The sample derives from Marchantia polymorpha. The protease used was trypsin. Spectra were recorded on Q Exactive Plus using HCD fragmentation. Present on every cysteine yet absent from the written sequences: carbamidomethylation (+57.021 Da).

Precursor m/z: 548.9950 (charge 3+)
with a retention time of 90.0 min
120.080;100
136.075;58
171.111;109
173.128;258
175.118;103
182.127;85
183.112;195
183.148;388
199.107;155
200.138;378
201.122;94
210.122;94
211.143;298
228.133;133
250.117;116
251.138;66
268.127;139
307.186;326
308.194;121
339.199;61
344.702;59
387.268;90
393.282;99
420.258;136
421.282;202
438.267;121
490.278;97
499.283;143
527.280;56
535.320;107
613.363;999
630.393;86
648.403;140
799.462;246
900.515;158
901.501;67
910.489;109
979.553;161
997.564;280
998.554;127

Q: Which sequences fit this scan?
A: QVPLPIPTSVPELVR (very strong)

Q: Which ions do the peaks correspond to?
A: 171.111 [int(PT-CO)], 175.118 [y1], 183.148 [int(PL-CO)], 199.107 [int(PT)], 200.138 [a2], 210.122 [b2-H2O], 211.143 [int(PL)], 228.133 [b2], 307.186 [y5++], 308.194 [int(PLP)], 387.268 [y3], 420.258 [b4-H2O], 438.267 [b4], 490.278 [y9-H2O++], 499.283 [y9++], 535.320 [b5], 613.363 [y5], 630.393 [b6-H2O], 648.403 [b6], 799.462 [y7], 900.515 [y8], 979.553 [y9-H2O], 997.564 [y9]

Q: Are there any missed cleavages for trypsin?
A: None were missed.

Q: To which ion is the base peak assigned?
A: m/z 613.363 represents y5, namely the last 5 residues (PELVR), charge 1+.

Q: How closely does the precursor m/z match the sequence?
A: A theoretical m/z of 548.9943 puts the error at +1.3 ppm.